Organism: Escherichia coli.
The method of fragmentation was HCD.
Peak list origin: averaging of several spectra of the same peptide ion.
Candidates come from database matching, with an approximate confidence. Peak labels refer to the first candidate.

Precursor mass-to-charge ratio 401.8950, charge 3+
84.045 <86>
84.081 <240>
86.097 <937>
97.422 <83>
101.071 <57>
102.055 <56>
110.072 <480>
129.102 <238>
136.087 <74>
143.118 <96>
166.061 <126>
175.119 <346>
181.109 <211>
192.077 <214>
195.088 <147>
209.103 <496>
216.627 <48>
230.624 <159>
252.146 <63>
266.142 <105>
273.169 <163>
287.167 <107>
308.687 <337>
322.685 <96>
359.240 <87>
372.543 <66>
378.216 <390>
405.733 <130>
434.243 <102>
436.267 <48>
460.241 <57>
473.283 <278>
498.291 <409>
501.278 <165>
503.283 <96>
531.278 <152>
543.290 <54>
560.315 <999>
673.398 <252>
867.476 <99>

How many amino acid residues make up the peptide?
Residue count: 11.

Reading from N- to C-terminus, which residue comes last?
R, arginine.

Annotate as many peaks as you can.
  175.119 y1
  359.240 y3
  473.283 y4
  560.315 y5
  673.398 y6
  405.733 y7++
  867.476 y8
  434.243 y8++
  498.291 y9++
  378.216 y10+++
  209.103 b2
  531.278 b5
  266.142 b5++
  322.685 b6++
  543.290 y5-NH3
  181.109 a2
  503.283 a5
  195.088 int GH
  436.267 int KGHI
  460.241 int HKGH
  84.081 imm K-NH3
  86.097 imm L/I
  110.072 imm H

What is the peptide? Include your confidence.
{"AHKGHISNAIR": "99%"}